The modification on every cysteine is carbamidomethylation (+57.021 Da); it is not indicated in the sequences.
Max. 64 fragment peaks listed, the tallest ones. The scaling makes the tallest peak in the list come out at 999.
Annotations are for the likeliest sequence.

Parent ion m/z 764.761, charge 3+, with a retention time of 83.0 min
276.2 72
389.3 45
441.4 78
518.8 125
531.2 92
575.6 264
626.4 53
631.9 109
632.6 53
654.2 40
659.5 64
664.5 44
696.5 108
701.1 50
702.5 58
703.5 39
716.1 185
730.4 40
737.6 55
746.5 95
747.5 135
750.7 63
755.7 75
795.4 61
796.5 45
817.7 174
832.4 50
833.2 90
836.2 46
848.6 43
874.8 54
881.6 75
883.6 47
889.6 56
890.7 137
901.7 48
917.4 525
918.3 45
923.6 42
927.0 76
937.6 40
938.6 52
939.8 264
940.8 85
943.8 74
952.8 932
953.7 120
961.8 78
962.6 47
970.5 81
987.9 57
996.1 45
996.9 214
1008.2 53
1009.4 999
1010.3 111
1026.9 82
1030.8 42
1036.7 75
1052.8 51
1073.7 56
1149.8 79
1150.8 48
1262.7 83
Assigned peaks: y2 +KE at 276.2, y3 +L at 389.3, y5 +AA at 531.2, y6 +Q at 659.5, y8 +EI at 901.7, y9 +E at 1030.8, y18^2+ at 970.5, y19^2+ +L at 1026.9, b4 at 441.4, b8 at 795.4, b9 +Q at 923.6, b10 +L at 1036.7, b10^2+ at 518.8, b11 +L at 1149.8, b11^2+ at 575.6, b12 +L at 1262.7, b12^2+ at 631.9, b15^2+ +EEI at 817.7, b16^2+ +Q at 881.6, b17^2+ +A at 917.4, b18^2+ +A at 952.8, b19^2+ +L at 1009.4, y8-18 at 883.6, b13^2+ or a7 at 696.5, b11 isotope at 1150.8
First choice: (+26)-ITLSPEGAQLLLEEIQAALKE (confidence 60%)

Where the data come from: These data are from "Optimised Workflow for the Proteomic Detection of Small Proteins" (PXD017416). Taxonomy: Bacillus subtilis subsp. subtilis str. 168. Sample details: strain: 168 trp+; material: cells (intracellular proteins); extract: Lys-C digest; method: LTQ Orbitrap Elite, CID. Fragmentation type: CID. Fragment m/z values are accurate only to about 0.5.